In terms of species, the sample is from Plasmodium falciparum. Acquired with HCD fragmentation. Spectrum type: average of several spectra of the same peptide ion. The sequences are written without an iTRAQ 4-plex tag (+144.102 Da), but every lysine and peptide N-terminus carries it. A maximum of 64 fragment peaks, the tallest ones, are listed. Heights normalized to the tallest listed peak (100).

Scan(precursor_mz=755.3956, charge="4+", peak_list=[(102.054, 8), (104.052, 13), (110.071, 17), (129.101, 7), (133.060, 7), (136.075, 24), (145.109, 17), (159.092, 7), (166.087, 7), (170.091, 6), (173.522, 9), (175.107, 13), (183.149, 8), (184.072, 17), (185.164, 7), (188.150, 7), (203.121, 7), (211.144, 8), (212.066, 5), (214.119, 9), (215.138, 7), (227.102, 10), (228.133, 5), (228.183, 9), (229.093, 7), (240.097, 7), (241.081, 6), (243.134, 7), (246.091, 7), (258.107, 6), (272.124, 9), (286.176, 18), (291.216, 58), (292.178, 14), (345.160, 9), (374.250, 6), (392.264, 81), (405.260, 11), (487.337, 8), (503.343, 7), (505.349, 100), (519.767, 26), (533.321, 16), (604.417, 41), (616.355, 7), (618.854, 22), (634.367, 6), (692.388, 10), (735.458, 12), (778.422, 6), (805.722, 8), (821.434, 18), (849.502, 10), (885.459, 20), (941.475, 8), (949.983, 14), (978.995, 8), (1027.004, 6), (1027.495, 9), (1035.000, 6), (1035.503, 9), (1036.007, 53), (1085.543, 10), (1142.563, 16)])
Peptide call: FLQTSGWKFEEQEGDVNMVLTK
Certainty: firm
PTMs: only the fixed ones
Chemical formula: C128[13C]9H212N31[15N]3O40S
Monoisotopic mass: 3017.5534 Da
Matched intensity: 71%
Fragment matches: y(3) at 505.35, y(2) at 392.26, y(1) at 291.22, b(15) 2+ at 1036.01, y(4) at 604.42, b(8) 2+ at 618.85, b(12) 2+ at 885.46, b(11) 2+ at 821.43, intact tag at 145.11, b(17) 2+ at 1142.56, b(3) at 533.32, b(1) at 292.18, b(13) 2+ at 949.98, imm(M) at 104.05, y(5) at 735.46, b(2) at 405.26, b(9) 2+ at 692.39, y(6) at 849.50, b(16) 2+ at 1085.54, int. GDV at 272.12, int. VNM at 345.16, b(15)-NH3 2+ at 1027.50, int. VN at 214.12, imm(E) at 102.05, y(3)-H2O at 487.34, b(13)-NH3 2+ at 941.48, imm(W) at 159.09, b(4)-H2O at 616.36, int. EQ-H2O at 240.10, int. LT at 215.14, int. NM at 246.09, b(15)-H2O 2+ at 1027.00, b(6) at 778.42, b(4) at 634.37, y(2)-H2O at 374.25, int. EQ at 258.11